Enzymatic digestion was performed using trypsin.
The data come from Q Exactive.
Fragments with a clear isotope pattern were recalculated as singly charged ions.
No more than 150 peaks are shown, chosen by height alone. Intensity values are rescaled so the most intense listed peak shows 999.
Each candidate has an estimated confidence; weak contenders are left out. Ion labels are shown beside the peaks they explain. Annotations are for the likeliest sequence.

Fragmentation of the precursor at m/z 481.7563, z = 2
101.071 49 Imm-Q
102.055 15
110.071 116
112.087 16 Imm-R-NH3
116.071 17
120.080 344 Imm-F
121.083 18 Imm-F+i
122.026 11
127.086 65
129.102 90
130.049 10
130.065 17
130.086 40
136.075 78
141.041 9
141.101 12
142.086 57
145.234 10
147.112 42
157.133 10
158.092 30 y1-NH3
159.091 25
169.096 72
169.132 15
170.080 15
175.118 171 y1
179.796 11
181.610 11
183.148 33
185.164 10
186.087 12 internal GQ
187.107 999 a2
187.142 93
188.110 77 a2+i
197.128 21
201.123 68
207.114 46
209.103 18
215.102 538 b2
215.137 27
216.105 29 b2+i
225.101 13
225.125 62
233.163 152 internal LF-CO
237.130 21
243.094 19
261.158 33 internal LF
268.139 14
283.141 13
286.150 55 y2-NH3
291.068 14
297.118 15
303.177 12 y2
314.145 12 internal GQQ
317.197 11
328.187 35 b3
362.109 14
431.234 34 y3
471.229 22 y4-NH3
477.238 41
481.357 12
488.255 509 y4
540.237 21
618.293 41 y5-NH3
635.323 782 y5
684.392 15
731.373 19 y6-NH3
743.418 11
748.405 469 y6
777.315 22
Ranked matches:
  DVLFGQQR: very strong, 99%
Theoretical neutral mass: 961.4981 Da
Bond coverage: 6 of 7
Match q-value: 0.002
Residues whose order the peaks leave open: D1-V2